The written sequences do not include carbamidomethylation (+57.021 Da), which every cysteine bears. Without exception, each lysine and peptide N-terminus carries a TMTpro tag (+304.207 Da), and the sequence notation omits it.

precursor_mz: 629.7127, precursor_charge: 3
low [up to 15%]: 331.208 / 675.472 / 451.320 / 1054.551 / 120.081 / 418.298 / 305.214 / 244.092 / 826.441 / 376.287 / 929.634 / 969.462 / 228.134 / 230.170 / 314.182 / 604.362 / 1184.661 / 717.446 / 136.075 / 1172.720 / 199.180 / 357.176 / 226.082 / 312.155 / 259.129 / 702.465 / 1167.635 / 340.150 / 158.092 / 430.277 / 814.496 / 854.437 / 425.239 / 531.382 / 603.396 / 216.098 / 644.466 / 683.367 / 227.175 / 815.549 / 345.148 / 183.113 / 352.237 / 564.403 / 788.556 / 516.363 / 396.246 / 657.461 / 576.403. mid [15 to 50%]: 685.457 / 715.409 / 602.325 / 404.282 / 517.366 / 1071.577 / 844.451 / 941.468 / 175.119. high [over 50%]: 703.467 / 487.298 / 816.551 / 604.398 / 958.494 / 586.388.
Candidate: VLSVLLNELDGVGVR [0.99]
Molecular formula: C78[13C]7H148N20[15N]2O25
Monoisotopic mass: 1886.1162 Da
Mass error: +0.1 ppm
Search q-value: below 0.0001
Neutral mass: 1886.116 Da
Order taken from the database: G13-V14
What each peak is: 175.119 = y1+; 331.208 = y3+; 430.277 = y4+; 487.298 = y5+; 602.325 = y6+; 715.409 = y7+; 844.451 = y8+; 958.494 = y9+; 1071.577 = y10+; 1184.661 = y11+; 404.282 = b1+; 517.366 = b2+; 604.398 = b3+; 703.467 = b4+; 816.551 = b5+; 929.634 = b6+; 1172.720 = b8+; 158.092 = y1-NH3+; 314.182 = y3-NH3+; 826.441 = y8-H2O+; 941.468 = y9-NH3+; 1054.551 = y10-NH3+; 1167.635 = y11-NH3+; 586.388 = b3-H2O+; 685.457 = b4-H2O+; 376.287 = a1+; 576.403 = a3+; 675.472 = a4+; 788.556 = a5+; 199.180 = internal LL-CO; 216.098 = internal NE-CO; 226.082 = internal NE-H2O; 227.175 = internal LL; 228.134 = internal LN; 244.092 = internal NE; 357.176 = internal LNE; 305.214 = intact tag

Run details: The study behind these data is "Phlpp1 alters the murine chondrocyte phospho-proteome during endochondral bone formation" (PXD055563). The biological material was derived from Mus musculus. Digestion: trypsin. The data come from Orbitrap Fusion Lumos.